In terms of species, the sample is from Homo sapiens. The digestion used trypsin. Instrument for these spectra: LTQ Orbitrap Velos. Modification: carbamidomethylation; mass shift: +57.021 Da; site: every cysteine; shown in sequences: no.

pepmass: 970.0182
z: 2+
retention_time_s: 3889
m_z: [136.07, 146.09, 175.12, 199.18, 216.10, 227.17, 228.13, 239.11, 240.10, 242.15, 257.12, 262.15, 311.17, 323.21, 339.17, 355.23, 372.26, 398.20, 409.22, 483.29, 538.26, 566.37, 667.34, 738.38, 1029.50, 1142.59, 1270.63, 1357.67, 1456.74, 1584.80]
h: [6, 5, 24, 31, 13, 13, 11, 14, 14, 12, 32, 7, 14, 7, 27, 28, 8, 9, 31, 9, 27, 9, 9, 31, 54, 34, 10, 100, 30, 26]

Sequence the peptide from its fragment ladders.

Taking the precursor at m/z 970.0182 with its charge of 2+, we get a neutral mass of 1938.022 Da.

y series, C-terminal end first, starting from the mass of water plus a proton (19.018):
y1 175.12: +156.10 = R
y2 262.15: +87.03 = S
y3 409.22: +147.07 = F
y4 538.26: +129.04 = E
y6 738.38: +200.12 = a gap that may be L/I + S, or T + V (this step gives no order)
y8 1029.50: +291.12 = a gap that may be Q + Y (this step gives no order)
y9 1142.59: +113.09 = L/I
y10 1270.63: +128.04 = Q
y11 1357.67: +87.04 = S
y12 1456.74: +99.07 = V
y13 1584.80: +128.06 = Q
Going from the last y ion to the whole peptide (MH+): 354.23 = residues left unassigned

b series read N-terminus first; origin at a proton (1.007):
b2 227.17: +226.16 = a mass that would fit L/I + L/I
b3 355.23: +128.06 = Q
b4 483.29: +128.06 = Q

What the steps support is [226.16 Da]QQVSQL[291.12 Da][200.12 Da]EFSR; they leave the rest open. Read L as L or I.

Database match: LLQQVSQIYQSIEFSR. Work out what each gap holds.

226.16 = LL (calculated 226.168)
291.12 = YQ (calculated 291.122)
200.12 = SI (calculated 200.116)
Total: 1938.021 Da calculated, 1938.022 Da from the precursor.

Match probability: 99%
Assigned peaks: 136.07 [immonium Y], 175.12 [y1], 199.18 [a2], 216.10 [internal-SQ], 227.17 [b2], 228.13 [internal-QV], 242.15 [internal-LQ], 257.12 [internal-QQ], 262.15 [y2], 355.23 [b3], 409.22 [y3], 483.29 [b4], 538.26 [y4], 738.38 [y6], 1029.50 [y8], 1142.59 [y9], 1270.63 [y10], 1357.67 [y11], 1456.74 [y12], 1584.80 [y13]